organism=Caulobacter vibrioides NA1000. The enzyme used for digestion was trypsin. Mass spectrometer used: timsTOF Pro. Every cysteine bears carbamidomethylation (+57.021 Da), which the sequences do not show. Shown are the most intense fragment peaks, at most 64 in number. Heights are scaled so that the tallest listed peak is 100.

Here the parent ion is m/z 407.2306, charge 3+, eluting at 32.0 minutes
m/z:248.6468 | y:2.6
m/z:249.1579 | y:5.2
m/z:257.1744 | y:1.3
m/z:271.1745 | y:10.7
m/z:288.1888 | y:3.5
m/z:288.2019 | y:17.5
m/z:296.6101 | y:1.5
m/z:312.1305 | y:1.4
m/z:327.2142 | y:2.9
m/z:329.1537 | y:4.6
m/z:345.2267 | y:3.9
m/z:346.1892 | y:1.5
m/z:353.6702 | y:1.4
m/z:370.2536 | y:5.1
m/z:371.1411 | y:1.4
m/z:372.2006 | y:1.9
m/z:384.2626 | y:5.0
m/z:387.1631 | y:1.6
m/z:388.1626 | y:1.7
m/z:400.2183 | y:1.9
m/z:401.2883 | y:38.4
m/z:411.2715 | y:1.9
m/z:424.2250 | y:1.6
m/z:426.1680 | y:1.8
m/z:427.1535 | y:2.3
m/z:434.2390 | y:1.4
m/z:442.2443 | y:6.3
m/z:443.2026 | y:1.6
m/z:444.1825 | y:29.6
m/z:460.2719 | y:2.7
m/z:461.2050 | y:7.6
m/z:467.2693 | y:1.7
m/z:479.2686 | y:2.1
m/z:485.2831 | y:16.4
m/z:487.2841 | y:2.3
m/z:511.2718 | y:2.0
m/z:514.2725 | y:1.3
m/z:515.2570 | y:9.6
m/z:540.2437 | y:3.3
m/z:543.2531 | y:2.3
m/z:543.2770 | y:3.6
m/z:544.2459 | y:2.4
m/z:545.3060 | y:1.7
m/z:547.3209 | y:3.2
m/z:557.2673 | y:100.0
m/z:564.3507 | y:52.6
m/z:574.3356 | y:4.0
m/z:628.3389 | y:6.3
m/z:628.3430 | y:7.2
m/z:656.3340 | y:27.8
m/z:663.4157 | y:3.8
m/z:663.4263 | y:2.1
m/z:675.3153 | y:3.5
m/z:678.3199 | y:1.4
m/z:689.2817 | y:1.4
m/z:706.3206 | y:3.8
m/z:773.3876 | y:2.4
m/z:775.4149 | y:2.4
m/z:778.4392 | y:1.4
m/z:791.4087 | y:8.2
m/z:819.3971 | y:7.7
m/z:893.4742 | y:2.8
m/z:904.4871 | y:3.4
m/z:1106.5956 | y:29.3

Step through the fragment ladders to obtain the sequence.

The precursor appears at m/z 407.2306 with charge 3+; its neutral mass is 1218.670 Da.

From the C-terminus, the y series, with water plus one proton (19.018) as its origin:
y2 288.2019: +269.1841 = perhaps L/I + R (order unknown)
y3 401.2883: +113.0864 = L/I
y4 564.3507: +163.0624 = Y
y5 663.4157: +99.0650 = V
y6 778.4392: +115.0235 = D
y7 893.4742: +115.0350 = D
y9 1106.5956: +213.1214 = perhaps G + R, or N + V (order unknown)
MH+ minus the last y ion: 113.08 = L/I

b fragments, read from the N-terminus, starting with one proton (1.007):
b 327.2142: +326.2069 = an unread stretch
b 442.2443: +115.0301 = D
b 557.2673: +115.0230 = D
b 656.3340: +99.0667 = V
b 819.3971: +163.0631 = Y
From the last b ion to the whole peptide (MH+ - H2O): 382.27 = an unread stretch

These steps get as far as L{213.1214}DDVYL{269.1841}, leaving the gaps open. Any L could be I.

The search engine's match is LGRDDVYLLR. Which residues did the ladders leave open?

GR weighs 213.123, for the gap of 213.1214.
LR weighs 269.185, for the gap of 269.1841.
Peptide mass: 1218.672 Da (calculated).

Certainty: 0.99
Interpreted peaks: 557.2673 b5 | 564.3507 y4 | 401.2883 y3 | 444.1825 internal GRDD | 1106.5956 y9 | 656.3340 b6 | 288.2019 y2 | 271.1745 y2-NH3 | 791.4087 a7 | 819.3971 b7 | 628.3430 a6 | 442.2443 b4 | 384.2626 y3-NH3 | 329.1537 internal GRD | 663.4157 y5 | 540.2437 b5-NH3 | 547.3209 y4-NH3 | 327.2142 b3 | 893.4742 y7 | 424.2250 b4-H2O | 387.1631 internal RDD | 778.4392 y6 | 514.2725 b9-H2O(2+)